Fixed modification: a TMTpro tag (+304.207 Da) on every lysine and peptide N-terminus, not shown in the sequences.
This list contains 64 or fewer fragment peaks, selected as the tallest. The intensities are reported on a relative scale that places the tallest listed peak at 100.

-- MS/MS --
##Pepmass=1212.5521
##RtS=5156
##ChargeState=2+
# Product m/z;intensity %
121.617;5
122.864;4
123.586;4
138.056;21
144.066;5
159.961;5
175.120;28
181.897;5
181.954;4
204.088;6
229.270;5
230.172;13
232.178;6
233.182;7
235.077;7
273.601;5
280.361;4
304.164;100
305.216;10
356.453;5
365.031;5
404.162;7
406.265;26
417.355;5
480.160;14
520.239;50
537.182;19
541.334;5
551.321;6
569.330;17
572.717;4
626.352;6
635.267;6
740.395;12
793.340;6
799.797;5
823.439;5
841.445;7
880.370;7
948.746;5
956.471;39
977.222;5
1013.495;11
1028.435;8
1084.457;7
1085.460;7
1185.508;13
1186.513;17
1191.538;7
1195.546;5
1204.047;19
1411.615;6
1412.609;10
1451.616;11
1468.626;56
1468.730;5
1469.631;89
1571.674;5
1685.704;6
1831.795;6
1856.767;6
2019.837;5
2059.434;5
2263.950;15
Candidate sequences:
1) TYGNTDGPETGFSSADTDER 0.99
Formula: C94[13C]7H151N25[15N]2O42 | Theoretical neutral mass: 2423.0685 Da | Intensity explained: 68% | Cleavages seen: 15 of 19 | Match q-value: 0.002 | From protein: Cyclin-dependent kinase 12 (Cdk12, Q14AX6) | Residues: 1333-1352 | Protein's organism: Mus musculus
Peak labels: {"y1": 175.12, "y2": 304.16, "whole tag": 305.22, "b1": 406.27, "y4": 520.24, "a2": 541.33, "b2-H2O": 551.32, "b2": 569.33, "b3": 626.35, "y5": 635.27, "b4": 740.40, "y7": 793.34, "b5-H2O": 823.44, "b5": 841.45, "y8": 880.37, "b6": 956.47, "b7": 1013.50, "y10": 1084.46, "y10 13C": 1085.46, "y11": 1185.51, "y11 13C": 1186.51, "p-NH3++": 1204.05, "y13": 1411.62, "y13 13C": 1412.61, "y14": 1468.63, "y14 13C": 1469.63}

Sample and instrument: The sample is from Mus musculus. Experimental condition: run type: fraction series; material: hippocampus; fraction: 14. The peptides result from digestion with trypsin. The peptide ions were fragmented by HCD; the mass spectrometer was Orbitrap Exploris 480.